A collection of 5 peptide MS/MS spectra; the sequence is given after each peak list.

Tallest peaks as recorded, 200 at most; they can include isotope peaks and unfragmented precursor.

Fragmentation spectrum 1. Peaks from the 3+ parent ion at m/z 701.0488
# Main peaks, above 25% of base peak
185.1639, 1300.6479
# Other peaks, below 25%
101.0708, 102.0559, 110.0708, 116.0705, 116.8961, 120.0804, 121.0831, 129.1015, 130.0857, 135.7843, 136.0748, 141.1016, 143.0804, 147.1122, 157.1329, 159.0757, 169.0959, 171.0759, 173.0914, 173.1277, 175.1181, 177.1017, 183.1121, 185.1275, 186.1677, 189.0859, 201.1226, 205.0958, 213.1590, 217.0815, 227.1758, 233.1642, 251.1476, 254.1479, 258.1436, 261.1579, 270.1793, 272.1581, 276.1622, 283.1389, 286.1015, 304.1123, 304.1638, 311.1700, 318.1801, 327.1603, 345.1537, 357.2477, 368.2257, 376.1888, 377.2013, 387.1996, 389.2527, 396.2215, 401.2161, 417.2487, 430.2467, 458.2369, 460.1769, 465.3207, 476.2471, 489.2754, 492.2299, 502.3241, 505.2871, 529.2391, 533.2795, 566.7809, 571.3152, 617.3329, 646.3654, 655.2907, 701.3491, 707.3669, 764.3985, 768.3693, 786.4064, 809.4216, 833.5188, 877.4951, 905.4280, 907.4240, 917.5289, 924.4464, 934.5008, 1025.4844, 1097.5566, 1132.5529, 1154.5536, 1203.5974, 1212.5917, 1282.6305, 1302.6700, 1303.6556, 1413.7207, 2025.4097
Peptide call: LVGFISAIPANIHIYDTEK
P(correct): 0.99
Other contenders: none found
Precursor error: -0.5 ppm | Share of listed intensity explained: 77% | Protein match: Glycylpeptide N-tetradecanoyltransferase 1 (NMT1, P30419) | Protein's organism: Homo sapiens | Order taken from the database: L1-V2, S6-A7, N11-I12, T17-E18
Ion assignments: 102.0559 immonium E | 110.0708 immonium H | 120.0804 immonium F | 121.0831 immonium F M+1 | 129.1015 y1-H2O | 130.0857 y1-NH3 | 136.0748 immonium Y | 141.1016 internal-PA-CO | 147.1122 y1 | 157.1329 internal-AI-CO | 159.0757 internal-SA | 169.0959 internal-PA | 173.1277 internal-IS-CO | 177.1017 internal-GF-CO | 183.1121 internal-IS-H2O | 185.1275 internal-AI | 185.1639 a2 | 186.1677 a2 M+1 | 189.0859 internal-DT-CO | 201.1226 internal-IS | 205.0958 internal-GF | 213.1590 b2 | 217.0815 internal-DT | 233.1642 internal-FI-CO | 251.1476 internal-IH | 254.1479 internal-ISA-H2O | 258.1436 y2-H2O | 261.1579 internal-FI | 270.1793 b3 | 272.1581 internal-ISA | 283.1389 internal-PAN | 304.1638 internal-VGF | 318.1801 internal-GFI | 377.2013 y3 | 389.2527 a4 | 396.2215 internal-IPAN | 417.2487 b4 | 492.2299 y4 | 529.2391 internal-HIYD | 533.2795 internal-PANIH | 566.7809 y9^2+ | 646.3654 internal-PANIHI | 655.2907 y5 | 707.3669 y12^2+ | 768.3693 y6 | 786.4064 y14^2+ | 905.4280 y7 | 1132.5529 y9 | 1203.5974 y10 | 1282.6305 y11-H2O | 1300.6479 y11 | 1413.7207 y12

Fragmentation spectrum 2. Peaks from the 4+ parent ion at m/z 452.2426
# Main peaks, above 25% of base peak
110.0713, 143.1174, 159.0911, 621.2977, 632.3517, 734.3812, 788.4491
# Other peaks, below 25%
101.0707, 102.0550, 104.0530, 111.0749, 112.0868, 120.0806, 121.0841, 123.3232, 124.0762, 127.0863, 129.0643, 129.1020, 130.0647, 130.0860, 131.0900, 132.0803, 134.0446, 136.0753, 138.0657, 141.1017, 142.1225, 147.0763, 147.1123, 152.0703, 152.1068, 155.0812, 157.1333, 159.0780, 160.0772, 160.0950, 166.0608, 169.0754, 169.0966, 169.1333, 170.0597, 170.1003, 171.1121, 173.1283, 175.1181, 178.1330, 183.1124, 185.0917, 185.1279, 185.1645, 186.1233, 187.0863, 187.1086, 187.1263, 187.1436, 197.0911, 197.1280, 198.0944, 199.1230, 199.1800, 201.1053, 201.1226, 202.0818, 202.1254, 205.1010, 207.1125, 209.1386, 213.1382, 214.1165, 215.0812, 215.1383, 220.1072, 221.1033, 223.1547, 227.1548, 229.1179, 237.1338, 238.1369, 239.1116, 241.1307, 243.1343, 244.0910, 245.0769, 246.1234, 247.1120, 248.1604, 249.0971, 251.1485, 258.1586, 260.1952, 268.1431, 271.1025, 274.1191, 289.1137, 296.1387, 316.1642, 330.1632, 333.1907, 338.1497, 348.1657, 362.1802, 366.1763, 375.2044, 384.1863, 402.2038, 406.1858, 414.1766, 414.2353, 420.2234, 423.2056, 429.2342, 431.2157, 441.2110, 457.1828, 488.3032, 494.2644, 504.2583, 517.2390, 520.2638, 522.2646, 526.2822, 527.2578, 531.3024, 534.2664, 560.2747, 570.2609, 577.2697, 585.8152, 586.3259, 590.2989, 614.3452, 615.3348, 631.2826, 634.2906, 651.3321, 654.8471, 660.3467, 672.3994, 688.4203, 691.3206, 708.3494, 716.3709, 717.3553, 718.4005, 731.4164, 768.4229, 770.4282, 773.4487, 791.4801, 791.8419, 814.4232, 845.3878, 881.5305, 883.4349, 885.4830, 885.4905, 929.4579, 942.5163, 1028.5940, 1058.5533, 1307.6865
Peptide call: NVWVHLDGPGVTRPMK
P(correct): 0.99
Other contenders: none found
Precursor error: +0.4 ppm | Share of listed intensity explained: 31% | Protein match: Coagulation factor XIII A chain (F13A1, P00488) | Protein's organism: Homo sapiens | Order taken from the database: N1-V2, W3-V4, L6-D7, P14-M15
Ion assignments: 104.0530 immonium M | 110.0713 immonium H | 111.0749 immonium H M+1 | 112.0868 immonium R-NH3 | 129.1020 y1-H2O | 130.0860 y1-NH3 | 131.0900 y1-NH3 M+1 | 147.1123 y1 | 159.0911 immonium W | 160.0950 immonium W M+1 | 186.1233 a2 | 187.1263 a2 M+1 | 197.0911 b2-NH3 | 198.0944 b2-NH3 M+1 | 214.1165 b2 | 366.1763 internal-HLD | 375.2044 y3 | 520.2638 y10-H2O^2+ | 531.3024 y4 | 585.8152 y11^2+ | 614.3452 y5-H2O | 615.3348 y5-NH3 | 632.3517 y5 | 716.3709 b13^2+ | 731.4164 y6 | 770.4282 y7-H2O | 788.4491 y7 | 885.4905 y8 | 942.5163 y9 | 1307.6865 y12

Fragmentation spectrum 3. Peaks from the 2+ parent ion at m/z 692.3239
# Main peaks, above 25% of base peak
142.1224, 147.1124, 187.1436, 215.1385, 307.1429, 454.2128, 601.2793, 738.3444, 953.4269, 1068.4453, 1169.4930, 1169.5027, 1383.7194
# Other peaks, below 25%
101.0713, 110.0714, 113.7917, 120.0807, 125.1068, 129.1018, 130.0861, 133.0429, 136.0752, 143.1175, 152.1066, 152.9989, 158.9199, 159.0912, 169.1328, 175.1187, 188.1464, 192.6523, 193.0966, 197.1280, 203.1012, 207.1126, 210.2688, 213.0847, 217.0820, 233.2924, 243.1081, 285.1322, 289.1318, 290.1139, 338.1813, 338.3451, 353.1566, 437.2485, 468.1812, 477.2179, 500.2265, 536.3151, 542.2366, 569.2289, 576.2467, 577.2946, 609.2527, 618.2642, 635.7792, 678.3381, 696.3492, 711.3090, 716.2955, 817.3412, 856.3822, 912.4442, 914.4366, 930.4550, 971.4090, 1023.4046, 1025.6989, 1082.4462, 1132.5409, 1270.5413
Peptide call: LTTDSQHFFC[+57.0215]K
P(correct): 0.99
Other contenders: none found
Precursor error: +3.1 ppm | Share of listed intensity explained: 52% | Protein match: Tyrosine-protein kinase JAK3 (JAK3, P52333) | Protein's organism: Homo sapiens | Order taken from the database: S5-Q6
Ion assignments: 101.0713 immonium Q | 110.0714 immonium H | 120.0807 immonium F | 129.1018 y1-H2O | 130.0861 y1-NH3 | 133.0429 immonium C(cam) | 147.1124 y1 | 187.1436 a2 | 188.1464 a2 M+1 | 197.1280 b2-H2O | 203.1012 internal-TT | 215.1385 b2 | 217.0820 internal-TD | 285.1322 internal-HF | 289.1318 y2-H2O | 290.1139 y2-NH3 | 307.1429 y2 | 353.1566 internal-SQH | 454.2128 y3 | 468.1812 internal-DSQH | 477.2179 y7^2+ | 500.2265 internal-SQHF | 576.2467 y9-H2O^2+ | 601.2793 y4 | 635.7792 y10^2+ | 738.3444 y5 | 953.4269 y7 | 1068.4453 y8 | 1169.5027 y9 | 1270.5413 y10

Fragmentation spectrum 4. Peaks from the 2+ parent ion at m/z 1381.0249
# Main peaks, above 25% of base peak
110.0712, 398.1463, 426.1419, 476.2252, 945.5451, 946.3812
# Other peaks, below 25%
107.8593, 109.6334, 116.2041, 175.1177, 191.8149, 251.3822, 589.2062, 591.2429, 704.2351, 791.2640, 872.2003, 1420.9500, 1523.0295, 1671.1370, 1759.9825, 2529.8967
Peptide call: [+42.0106]-MDHYDSQQTNDYM[+15.9949]QPEEDWDR
P(correct): 0.90
Other contenders: none found
Precursor error: +0.4 ppm | Share of listed intensity explained: 63% | Protein match: Alpha-actinin-1 (ACTN1, P12814) | Protein's organism: Homo sapiens | Order taken from the database: M1-H3, Q7-Q14, P15-E17, W19-D20
Ion assignments: 110.0712 immonium H | 175.1177 y1 | 398.1463 a3 | 426.1419 b3 | 476.2252 y3 | 589.2062 b4 | 591.2429 y4 | 704.2351 b5 | 791.2640 b6 | 946.3812 y7

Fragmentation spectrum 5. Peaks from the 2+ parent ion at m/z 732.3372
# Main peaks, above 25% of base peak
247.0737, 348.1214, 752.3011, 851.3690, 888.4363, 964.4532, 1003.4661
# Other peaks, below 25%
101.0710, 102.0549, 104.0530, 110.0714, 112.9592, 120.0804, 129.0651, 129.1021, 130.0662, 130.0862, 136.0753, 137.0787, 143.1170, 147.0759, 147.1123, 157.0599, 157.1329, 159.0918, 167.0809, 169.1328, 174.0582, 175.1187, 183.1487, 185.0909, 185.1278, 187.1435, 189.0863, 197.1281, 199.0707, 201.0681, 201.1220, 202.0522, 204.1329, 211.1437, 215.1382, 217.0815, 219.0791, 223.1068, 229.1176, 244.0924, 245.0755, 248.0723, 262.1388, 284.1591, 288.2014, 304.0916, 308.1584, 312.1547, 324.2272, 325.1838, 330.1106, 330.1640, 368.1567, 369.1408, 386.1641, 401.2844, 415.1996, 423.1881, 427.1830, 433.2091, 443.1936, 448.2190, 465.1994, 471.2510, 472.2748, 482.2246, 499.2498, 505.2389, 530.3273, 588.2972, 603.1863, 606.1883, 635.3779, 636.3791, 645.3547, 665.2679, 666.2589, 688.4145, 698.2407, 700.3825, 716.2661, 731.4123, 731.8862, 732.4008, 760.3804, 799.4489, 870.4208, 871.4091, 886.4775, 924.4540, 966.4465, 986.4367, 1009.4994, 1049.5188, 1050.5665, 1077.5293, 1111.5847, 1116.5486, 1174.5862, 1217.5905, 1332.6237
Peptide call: MDTIDQDDELIR
P(correct): 0.99
Other contenders: none found
Precursor error: -0.8 ppm | Share of listed intensity explained: 56% | Protein match: Ubiquitin carboxyl-terminal hydrolase 9X (USP9X, Q93008) | Protein's organism: Homo sapiens | Order taken from the database: none
Ion assignments: 101.0710 immonium Q | 102.0549 immonium E | 104.0530 immonium M | 175.1187 y1 | 187.1435 internal-TI-CO | 189.0863 internal-DT-CO | 197.1281 internal-TI-H2O | 199.0707 internal-DT-H2O | 201.1220 internal-ID-CO | 215.1382 internal-TI | 217.0815 internal-DT | 219.0791 a2 | 229.1176 internal-ID | 244.0924 internal-DQ | 245.0755 internal-DE | 247.0737 b2 | 288.2014 y2 | 312.1547 internal-DTI-H2O | 330.1106 b3-H2O | 330.1640 internal-DTI | 348.1214 b3 | 401.2844 y3 | 443.1936 b4-H2O | 530.3273 y4 | 645.3547 y5 | 760.3804 y6 | 870.4208 y7-H2O | 871.4091 y7-NH3 | 888.4363 y7 | 986.4367 y8-NH3 | 1003.4661 y8 | 1116.5486 y9 | 1217.5905 y10 | 1332.6237 y11

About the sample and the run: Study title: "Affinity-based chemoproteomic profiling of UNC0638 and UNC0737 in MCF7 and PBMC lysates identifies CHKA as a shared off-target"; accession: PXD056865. Material from Homo sapiens was analysed. Protease: trypsin. The instrument used was Q Exactive. These are deconvoluted peaks, so an ion of higher charge, the precursor included, can appear at its 1+ m/z.